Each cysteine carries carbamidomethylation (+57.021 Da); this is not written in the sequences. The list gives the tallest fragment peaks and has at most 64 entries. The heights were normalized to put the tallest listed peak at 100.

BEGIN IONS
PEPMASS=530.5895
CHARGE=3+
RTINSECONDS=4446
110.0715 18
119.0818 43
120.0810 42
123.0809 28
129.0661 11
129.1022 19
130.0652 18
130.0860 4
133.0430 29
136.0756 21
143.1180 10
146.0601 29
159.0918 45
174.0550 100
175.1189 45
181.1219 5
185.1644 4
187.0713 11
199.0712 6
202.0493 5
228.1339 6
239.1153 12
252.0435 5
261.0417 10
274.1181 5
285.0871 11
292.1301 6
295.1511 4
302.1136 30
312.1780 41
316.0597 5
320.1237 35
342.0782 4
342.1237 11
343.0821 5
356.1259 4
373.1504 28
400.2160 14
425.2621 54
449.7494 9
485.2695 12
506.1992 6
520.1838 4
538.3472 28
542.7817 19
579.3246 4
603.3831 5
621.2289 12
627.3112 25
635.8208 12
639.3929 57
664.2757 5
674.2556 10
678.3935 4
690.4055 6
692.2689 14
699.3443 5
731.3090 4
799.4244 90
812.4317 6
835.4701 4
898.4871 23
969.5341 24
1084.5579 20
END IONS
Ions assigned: y1+ +R at 175.1189, y2+ +H at 312.1780, y3+ +I at 425.2621, y4+ +L at 538.3472, y5+ +T at 639.3929, y6+ +C at 799.4244, y6++ at 400.2160, y7+ +V at 898.4871, y7++ at 449.7494, y8+ +A at 969.5341, y8++ at 485.2695, y9+ +D at 1084.5579, y9++ at 542.7817, y10++ +W at 635.8208, b2+ +TW(diox) at 320.1237, b3+ +W at 506.1992, b4+ +D at 621.2289, b5+ +A at 692.2689, y2-NH3+ at 295.1511, y10-NH3++ at 627.3112, b2-H2O+ at 302.1136, b5-H2O+ at 674.2556, a2+ at 292.1301, a5+ at 664.2757, DA internal at 187.0713, WDA internal at 373.1504, W(diox)WD internal at 520.1838, immonium H at 110.0715, immonium C(cam) at 133.0430, immonium W at 159.0918
Sequence: TW(diox)WDAVCTLIHR
Chance of being right: 90%
Mods: dioxidation on W2; Chemical formula: C71H104N20O20S; Error: +0.6 ppm; Explained intensity: 61%; Cleavages seen: 10 of 11; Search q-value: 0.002; From protein: E3 SUMO-protein ligase RanBP2 (Ranbp2, Q9ERU9); Protein positions: 530-541; Protein's organism: Mus musculus

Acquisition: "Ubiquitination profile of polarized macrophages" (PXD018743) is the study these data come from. The analysed material came from Mus musculus. The sample: material: macrophages; treatment: lipopolysaccharide; extract: K-ε-GG ubiquitin remnant peptide enrichment. Protein cleavage by trypsin. Run on Q Exactive, fragmented with HCD.